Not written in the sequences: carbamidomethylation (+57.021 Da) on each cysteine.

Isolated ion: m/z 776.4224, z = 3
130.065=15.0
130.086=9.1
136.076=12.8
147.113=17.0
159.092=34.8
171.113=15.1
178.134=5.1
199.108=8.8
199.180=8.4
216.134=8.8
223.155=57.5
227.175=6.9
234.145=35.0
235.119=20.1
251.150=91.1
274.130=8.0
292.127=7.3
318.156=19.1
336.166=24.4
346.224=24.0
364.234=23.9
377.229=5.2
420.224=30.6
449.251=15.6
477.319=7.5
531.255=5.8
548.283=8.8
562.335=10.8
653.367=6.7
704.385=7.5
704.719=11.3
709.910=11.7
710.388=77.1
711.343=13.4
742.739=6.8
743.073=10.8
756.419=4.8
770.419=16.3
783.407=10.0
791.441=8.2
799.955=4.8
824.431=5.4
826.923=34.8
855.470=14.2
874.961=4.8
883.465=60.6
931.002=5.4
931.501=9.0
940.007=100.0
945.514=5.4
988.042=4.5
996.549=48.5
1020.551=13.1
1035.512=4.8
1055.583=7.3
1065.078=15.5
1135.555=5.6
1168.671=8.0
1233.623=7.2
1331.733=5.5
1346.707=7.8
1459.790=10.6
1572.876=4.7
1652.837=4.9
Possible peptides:
1. TPHLILSSSSQRPVIYQWSK (prob. 0.99)
PTMs: none
Residues whose order the peaks leave open: S8-R12, P13-V14
Peak identities: {"y1-NH3": 130.086, "imm(Y)": 136.076, "y1": 147.113, "imm(W)": 159.092, "a2": 171.113, "b2": 199.108, "int LI-CO": 199.180, "y2-H2O": 216.134, "int HL-CO": 223.155, "int LI": 227.175, "y2": 234.145, "int PH": 235.119, "int HL": 251.150, "int YQ": 292.127, "b3-H2O": 318.156, "b3": 336.166, "int HLI": 364.234, "y3": 420.224, "b4": 449.251, "int HLIL": 477.319, "y4-NH3": 531.255, "y4": 548.283, "b5": 562.335, "y18+++": 710.388, "y5": 711.343, "y19+++": 742.739, "y19+++ isotope": 743.073, "precursor-H2O+++": 770.419, "y13++": 783.407, "b15-H2O++": 799.955, "y6": 824.431, "y14++": 826.923, "y15++": 883.465, "y16-H2O++": 931.002, "y16-NH3++": 931.501, "y16++": 940.007, "b17-H2O++": 945.514, "y17-NH3++": 988.042, "y17++": 996.549, "y8": 1020.551, "y18++": 1065.078, "y14": 1652.837}

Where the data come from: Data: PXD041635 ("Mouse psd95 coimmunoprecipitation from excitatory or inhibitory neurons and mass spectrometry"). The analysed material came from Mus musculus. The sample: genotype: PSD95-GFP knock-in, Cre in CaMKII excitatory neurons; neuron type: excitatory; extract: GFP nanobody pull-down of PSD95 complexes. Digestion was done with trypsin. The mass spectrometer used was LTQ, with HCD as the fragmentation method.